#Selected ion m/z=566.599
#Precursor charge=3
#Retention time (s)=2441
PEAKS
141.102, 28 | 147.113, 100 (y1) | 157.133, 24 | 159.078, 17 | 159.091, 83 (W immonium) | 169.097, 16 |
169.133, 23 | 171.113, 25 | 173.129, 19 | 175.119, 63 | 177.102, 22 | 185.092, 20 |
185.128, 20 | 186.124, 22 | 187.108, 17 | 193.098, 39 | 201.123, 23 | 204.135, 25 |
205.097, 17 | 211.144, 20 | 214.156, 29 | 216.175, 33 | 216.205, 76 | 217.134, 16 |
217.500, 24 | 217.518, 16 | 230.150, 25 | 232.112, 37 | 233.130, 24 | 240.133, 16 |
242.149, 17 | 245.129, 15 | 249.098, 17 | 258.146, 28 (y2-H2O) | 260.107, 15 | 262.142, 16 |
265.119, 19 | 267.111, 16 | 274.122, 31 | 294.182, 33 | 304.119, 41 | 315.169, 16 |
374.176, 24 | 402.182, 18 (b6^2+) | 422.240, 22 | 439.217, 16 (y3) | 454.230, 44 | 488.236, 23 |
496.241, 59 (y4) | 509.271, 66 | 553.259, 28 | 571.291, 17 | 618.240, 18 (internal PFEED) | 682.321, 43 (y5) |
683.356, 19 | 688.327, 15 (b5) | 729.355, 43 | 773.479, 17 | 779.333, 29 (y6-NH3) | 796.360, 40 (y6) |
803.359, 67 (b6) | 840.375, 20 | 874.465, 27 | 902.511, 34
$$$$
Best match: K(cam)PFEEDVNWGYEK, possible, 45% or (cam)-KPFEEDVNWGYEK, possible, 45%
The fragments leave the site open.
Protein match: Secretogranin-1 (CHGB, P23389); Precursor neutral mass: 1696.775 Da

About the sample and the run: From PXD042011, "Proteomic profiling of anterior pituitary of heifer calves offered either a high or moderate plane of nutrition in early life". The sample was sourced from Bos taurus. Proteins were digested with trypsin. The peptide ions were fragmented by HCD; the mass spectrometer was Q Exactive HF.